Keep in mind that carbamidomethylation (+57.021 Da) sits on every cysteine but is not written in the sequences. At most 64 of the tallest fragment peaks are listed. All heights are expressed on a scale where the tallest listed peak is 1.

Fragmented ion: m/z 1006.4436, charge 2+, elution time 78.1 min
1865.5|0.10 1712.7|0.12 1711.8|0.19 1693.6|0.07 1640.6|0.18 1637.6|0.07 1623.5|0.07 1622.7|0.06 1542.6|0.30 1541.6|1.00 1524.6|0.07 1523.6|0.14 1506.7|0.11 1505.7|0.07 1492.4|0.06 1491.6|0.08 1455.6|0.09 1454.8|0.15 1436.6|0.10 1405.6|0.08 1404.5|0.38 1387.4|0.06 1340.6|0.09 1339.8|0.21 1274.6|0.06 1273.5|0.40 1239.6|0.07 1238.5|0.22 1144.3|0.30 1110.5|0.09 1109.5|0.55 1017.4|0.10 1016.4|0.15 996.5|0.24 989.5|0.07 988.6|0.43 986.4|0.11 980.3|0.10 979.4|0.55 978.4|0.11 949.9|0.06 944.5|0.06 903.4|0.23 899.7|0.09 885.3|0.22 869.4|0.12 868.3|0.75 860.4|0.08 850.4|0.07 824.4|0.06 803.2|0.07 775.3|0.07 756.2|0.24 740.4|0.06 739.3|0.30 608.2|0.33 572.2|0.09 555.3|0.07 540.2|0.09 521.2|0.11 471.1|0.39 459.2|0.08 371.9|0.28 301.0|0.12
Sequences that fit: {"GDQAVSDTELQEMSTEGSK": "99%"}
Molecular formula: C79H130N22O37S
Calculated monoisotopic mass: 2010.8688 Da
Precursor mass error: +1.9 ppm
Bond coverage: 11 of 18
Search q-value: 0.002
Organism: Canis lupus
Observed mass: 2010.873 Da
What each peak is:
1865.5|0.10 [none] 1712.7|0.12 [y16 iso1] 1711.8|0.19 [y16] 1693.6|0.07 [none] 1640.6|0.18 [y15] 1637.6|0.07 [none] 1623.5|0.07 [y15-NH3] 1622.7|0.06 [y15-H2O] 1542.6|0.30 [y14 iso1] 1541.6|1.00 [y14] 1524.6|0.07 [none] 1523.6|0.14 [y14-H2O] 1506.7|0.11 [none] 1505.7|0.07 [none] 1492.4|0.06 [b14 iso1] 1491.6|0.08 [b14] 1455.6|0.09 [y13 iso1] 1454.8|0.15 [y13] 1436.6|0.10 [y13-H2O] 1405.6|0.08 [b13 iso1] 1404.5|0.38 [b13] 1387.4|0.06 [b13-NH3] 1340.6|0.09 [none] 1339.8|0.21 [none] 1274.6|0.06 [b12 iso1] 1273.5|0.40 [b12] 1239.6|0.07 [y11 iso1] 1238.5|0.22 [y11] 1144.3|0.30 [b11] 1110.5|0.09 [y10 iso1] 1109.5|0.55 [y10] 1017.4|0.10 [b10 iso1] 1016.4|0.15 [b10] 996.5|0.24 [y9] 989.5|0.07 [none] 988.6|0.43 [none] 986.4|0.11 [none] 980.3|0.10 [y9-NH3 iso1] 979.4|0.55 [y9-NH3] 978.4|0.11 [y9-H2O or y18^2+] 949.9|0.06 [none] 944.5|0.06 [none] 903.4|0.23 [b9] 899.7|0.09 [none] 885.3|0.22 [b9-H2O] 869.4|0.12 [y8 iso1] 868.3|0.75 [y8] 860.4|0.08 [none] 850.4|0.07 [y8-H2O] 824.4|0.06 [none] 803.2|0.07 [none] 775.3|0.07 [none] 756.2|0.24 [b8-H2O] 740.4|0.06 [y7 iso1] 739.3|0.30 [y7] 608.2|0.33 [y6] 572.2|0.09 [none] 555.3|0.07 [y10^2+] 540.2|0.09 [b6-H2O] 521.2|0.11 [y5] 471.1|0.39 [b5] 459.2|0.08 [none] 371.9|0.28 [none] 301.0|0.12 [b3]

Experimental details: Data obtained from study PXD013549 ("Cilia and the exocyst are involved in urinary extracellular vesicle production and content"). Organism of origin: Canis lupus familiaris. Recorded for this sample: strain: MDCK; material: extracellular vesicles from conditioned medium; medium: MEM with 5% exosome-depleted FBS; extract: ultracentrifugation pellet, tryptic digest. The proteins underwent trypsin digestion. The instrument was LTQ Orbitrap Elite. Fragment masses are of low resolution, good to about 0.5 m/z.